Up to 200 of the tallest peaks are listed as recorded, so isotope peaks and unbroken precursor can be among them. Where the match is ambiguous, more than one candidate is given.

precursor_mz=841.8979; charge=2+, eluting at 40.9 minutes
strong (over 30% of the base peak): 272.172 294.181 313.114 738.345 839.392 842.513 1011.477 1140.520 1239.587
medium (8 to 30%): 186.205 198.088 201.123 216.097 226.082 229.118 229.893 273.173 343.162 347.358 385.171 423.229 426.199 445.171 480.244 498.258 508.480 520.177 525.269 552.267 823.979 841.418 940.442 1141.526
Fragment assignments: 1140.520 y9+, 1011.477 y8+, 294.181 y2+, 839.392 y6+, 738.345 y5+, 1239.587 y10+, 940.442 y7+, 198.088 internal-NT-H2O, 229.118 b2+, 201.123 a2+, 426.199 b4-H2O+, 552.267 y4+, 216.097 internal-NT, 343.162 b3+, 1141.526 y9+ isotope, 445.171 internal-WEE, 525.269 b5-H2O+
Sequence: LDNTVEATTWEEFK
Confidence: 99%
Modified residues: none
Chemical formula: C75H111N17O27
Calculated mass: 1681.7835 Da
Precursor error: -1.4 ppm
Bonds covered: 10 of 13
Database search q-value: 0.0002
Protein's organism: Chlorobaculum tepidum
Observed mass: 1681.781 Da
Order not shown by the fragments: L1-D2, F13-K14

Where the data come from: The sample was taken from Chlorobaculum tepidum TLS. Experimental condition: material: extracellular sulfur globules; time: 20 hours post incubation. Digestion: trypsin. Method used for fragmentation: HCD.